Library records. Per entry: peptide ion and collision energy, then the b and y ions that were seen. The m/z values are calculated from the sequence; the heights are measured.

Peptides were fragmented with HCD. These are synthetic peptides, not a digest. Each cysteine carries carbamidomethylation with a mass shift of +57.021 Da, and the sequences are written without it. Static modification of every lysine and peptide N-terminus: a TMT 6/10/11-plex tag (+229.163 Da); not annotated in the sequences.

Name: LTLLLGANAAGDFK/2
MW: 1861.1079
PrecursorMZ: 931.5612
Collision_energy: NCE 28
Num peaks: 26
343.254 32 b1
376.276 20 y1
444.302 23 b2
523.344 100 y2
557.386 47 b3
638.371 7 y3
670.470 84 b4
695.393 24 y4
766.430 26 y5
783.554 91 b5
837.467 19 y6
840.576 25 b6
911.613 31 b7
951.510 31 y7
1022.547 17 y8
1025.656 15 b8
1079.568 84 y9
1096.693 15 b9
1167.730 14 b10
1192.652 39 y10
1224.751 3 b11
1305.736 19 y11
1339.778 33 b12
1418.820 6 y12
1486.847 4 b13
1519.868 10 y13

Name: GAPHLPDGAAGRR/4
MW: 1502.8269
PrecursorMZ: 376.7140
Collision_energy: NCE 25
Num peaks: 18
175.119 8 y1
267.144 6 y8^3
294.172 37 y6^2
296.674 56 b4^2
304.839 1 y9^3
351.686 5 y7^2
353.216 8 b5^2
358.229 21 b2
400.212 100 y8^2
455.282 20 b3
456.754 18 y9^2
459.279 1 y4
487.766 1 b8^2
525.284 3 y10^2
587.337 2 y6
592.340 15 b4
702.364 2 y7
705.424 1 b5

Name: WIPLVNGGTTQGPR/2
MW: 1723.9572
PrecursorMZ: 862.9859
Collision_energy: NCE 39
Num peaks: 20
175.119 7 y1
272.172 4 y2
329.193 5 y3
416.250 100 b1
457.252 3 y4
529.334 38 b2
558.299 3 y5
598.823 2 y12^2
626.386 1 b3
659.347 1 y6
716.369 1 y7
739.470 5 b4
773.390 4 y8
838.539 3 b5
887.433 10 y9
952.582 2 b6
986.501 6 y10
1099.585 4 y11
1196.638 50 y12
1309.722 6 y13

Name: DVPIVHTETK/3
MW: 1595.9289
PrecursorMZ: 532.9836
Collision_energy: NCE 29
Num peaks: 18
345.197 6 b1
376.276 13 y1
422.740 61 y5^2
444.266 23 b2
445.768 58 b6^2
472.274 10 y6^2
477.323 32 y2
496.292 35 b7^2
541.318 3 b3
560.814 16 b8^2
577.343 3 y8^2
606.366 48 y3
611.337 3 b9^2
626.877 6 y9^2
654.402 58 b4
707.414 100 y4
753.471 100 b5
844.473 19 y5

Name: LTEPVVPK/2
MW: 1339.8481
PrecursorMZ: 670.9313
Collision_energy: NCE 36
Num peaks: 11
343.254 23 b1
376.276 8 y1
444.302 14 b2
473.328 100 y2
572.397 14 y3
573.345 36 b3
768.518 25 y5
769.466 24 b5
868.534 24 b6
897.561 3 y6
998.608 6 y7